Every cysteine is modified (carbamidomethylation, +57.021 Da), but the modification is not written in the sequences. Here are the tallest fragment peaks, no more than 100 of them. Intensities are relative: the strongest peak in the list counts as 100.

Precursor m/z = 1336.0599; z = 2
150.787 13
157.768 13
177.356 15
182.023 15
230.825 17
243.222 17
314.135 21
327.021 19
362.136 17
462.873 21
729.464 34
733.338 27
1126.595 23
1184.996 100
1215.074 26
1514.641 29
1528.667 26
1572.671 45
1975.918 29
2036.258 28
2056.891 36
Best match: NSTPSEPDSGQGPPAEEEEGEEEAAK, probability 60%
Observed mass: 2670.105 Da
Peaks accounted for: 733.34 [y7]; 1514.64 [y14]; 1185.00 [y23(2+)]; 314.14 [int. PSE]

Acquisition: This one is from Mus musculus. Conditions of this sample: material: RNA pull-down eluate from differentiated neuronal cell lysate; extract: desthiobiotinylated RNA affinity purification. Peptides were produced with trypsin as the protease. Instrument = Q Exactive HF. Fragments with a clear isotope pattern were recalculated as singly charged ions.